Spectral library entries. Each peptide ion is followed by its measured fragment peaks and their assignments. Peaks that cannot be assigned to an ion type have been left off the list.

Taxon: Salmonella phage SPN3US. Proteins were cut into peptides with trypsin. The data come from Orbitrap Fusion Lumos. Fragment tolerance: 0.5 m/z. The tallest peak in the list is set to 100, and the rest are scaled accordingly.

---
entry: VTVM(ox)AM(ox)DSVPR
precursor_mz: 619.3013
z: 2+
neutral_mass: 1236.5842
mz: [173.22, 175.15, 183.24, 201.27, 272.20, 282.23, 371.30, 419.35, 447.24, 458.37, 469.87, 519.29, 573.29, 610.39, 720.42, 791.41, 938.44, 1037.48]
intensity: [58, 33, 39, 52, 90, 47, 18, 23, 19, 39, 50, 38, 35, 20, 31, 100, 71, 26]
ion: ["a2", "y1", "b2-H2O", "b2", "y2 or a3", "b3-H2O", "y3", "a4", "b4", "y4", "y8++", "y9++", "y5", "precursor-H2O++", "y6", "y7", "y8", "y9"]
Confidence: 0.99

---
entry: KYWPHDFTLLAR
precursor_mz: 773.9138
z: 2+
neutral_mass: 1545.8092
mz: [110.13, 136.05, 159.08, 175.13, 292.15, 450.14, 460.19, 478.17, 486.78, 535.31, 573.31, 619.49, 628.43, 720.36, 835.45, 972.43, 1069.52, 1070.48, 1255.54]
intensity: [9, 7, 33, 10, 9, 7, 9, 22, 38, 21, 7, 11, 8, 27, 25, 17, 100, 11, 7]
ion: ["Imm-H", "Imm-Y", "Imm-W", "y1", "b2", "a3", "b3-H2O", "b3", "y8++", "y9++", "y5", "y10-H2O++", "y10++", "y6", "y7", "y8", "y9", "y9 13C", "y10"]
Confidence: 0.99